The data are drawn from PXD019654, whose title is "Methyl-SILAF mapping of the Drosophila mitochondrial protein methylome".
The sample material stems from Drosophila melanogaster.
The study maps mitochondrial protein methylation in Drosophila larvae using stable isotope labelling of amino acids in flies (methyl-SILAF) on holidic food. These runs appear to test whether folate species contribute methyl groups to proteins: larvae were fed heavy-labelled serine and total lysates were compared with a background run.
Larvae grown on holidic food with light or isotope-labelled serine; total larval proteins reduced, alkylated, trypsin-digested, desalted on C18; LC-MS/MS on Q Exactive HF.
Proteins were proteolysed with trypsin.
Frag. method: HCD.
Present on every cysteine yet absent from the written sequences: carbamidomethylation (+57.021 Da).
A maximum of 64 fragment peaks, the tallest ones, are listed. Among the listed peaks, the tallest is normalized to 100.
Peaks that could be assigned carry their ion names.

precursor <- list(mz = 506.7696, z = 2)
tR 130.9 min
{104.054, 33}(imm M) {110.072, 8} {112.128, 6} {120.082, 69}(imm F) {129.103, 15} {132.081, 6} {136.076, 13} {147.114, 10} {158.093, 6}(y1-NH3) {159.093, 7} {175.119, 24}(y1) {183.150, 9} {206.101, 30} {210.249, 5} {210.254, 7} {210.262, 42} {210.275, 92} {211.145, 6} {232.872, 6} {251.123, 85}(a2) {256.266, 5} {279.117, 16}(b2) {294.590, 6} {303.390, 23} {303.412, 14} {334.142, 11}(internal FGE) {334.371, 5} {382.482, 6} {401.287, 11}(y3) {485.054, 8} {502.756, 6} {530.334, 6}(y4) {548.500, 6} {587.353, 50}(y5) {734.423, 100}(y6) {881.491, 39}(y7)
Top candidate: MFFGELLR (99%)
Modified residues: none
Molecular formula: C48H73N11O11S
Monoisotopic mass: 1011.5212 Da
Bond coverage: 6 of 7
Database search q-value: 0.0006
Protein match: NADH dehydrogenase (ubiquinone) 23 kDa subunit (ND-23, Q9VF27)
Species: Drosophila melanogaster
Peptide ends: one end was not made by the enzyme
Order taken from the database: none